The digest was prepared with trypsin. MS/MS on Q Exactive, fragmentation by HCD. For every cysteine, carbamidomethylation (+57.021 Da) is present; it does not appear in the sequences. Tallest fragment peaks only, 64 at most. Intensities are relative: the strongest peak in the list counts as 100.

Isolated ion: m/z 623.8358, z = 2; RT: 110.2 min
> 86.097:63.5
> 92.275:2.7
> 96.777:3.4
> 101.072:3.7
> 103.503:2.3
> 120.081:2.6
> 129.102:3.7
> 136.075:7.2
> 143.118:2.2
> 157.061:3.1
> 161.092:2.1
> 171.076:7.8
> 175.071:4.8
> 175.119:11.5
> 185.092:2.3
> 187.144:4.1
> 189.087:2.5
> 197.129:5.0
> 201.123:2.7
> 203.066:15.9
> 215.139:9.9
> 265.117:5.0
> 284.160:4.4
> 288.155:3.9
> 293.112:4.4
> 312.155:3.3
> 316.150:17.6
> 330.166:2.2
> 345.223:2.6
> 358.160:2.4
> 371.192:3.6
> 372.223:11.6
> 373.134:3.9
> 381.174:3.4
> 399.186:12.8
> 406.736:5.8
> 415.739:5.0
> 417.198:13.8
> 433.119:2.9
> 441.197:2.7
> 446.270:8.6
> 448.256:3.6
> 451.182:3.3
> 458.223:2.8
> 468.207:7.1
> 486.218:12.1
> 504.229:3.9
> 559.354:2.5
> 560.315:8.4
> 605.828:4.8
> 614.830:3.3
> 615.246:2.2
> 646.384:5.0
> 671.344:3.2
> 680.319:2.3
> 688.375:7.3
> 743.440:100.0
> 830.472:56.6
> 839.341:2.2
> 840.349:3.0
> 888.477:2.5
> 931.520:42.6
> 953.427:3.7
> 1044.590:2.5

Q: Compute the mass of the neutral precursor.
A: 1245.657 Da, found by subtracting 1.00728 from the m/z and multiplying the difference by 2.

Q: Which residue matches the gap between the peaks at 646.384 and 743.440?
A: The peaks are 97.056 apart, matching proline (P) with residue mass 97.053.

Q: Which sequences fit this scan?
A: SDLTSPSITAVR
Est. probability: 0.99

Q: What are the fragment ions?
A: 175.119 y1 | 345.223 y3 | 446.270 y4 | 559.354 y5 | 646.384 y6 | 743.440 y7 | 372.223 y7^2 | 830.472 y8 | 415.739 y8^2 | 931.520 y9 | 203.066 b2 | 316.150 b3 | 417.198 b4 | 504.229 b5 | 406.736 y8-18^2 | 399.186 b4-18 | 486.218 b5-18 | 175.071 a2 | 288.155 a3 | 614.830 precursor-18^2 | 161.092 int TS-28 | 171.076 int TS-18 | 185.092 int SP | 187.144 int LT-28 | 189.087 int TS | 197.129 int LT-18 | 201.123 int SI | 215.139 int LT | 312.155 int DLT-18 | 330.166 int DLT | 86.097 immonium L/I

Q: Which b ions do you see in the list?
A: b2, b3, b4 and b5.

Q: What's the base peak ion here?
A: It is y7 at m/z 743.440: the last 7 residues (PSITAVR), charge 1+.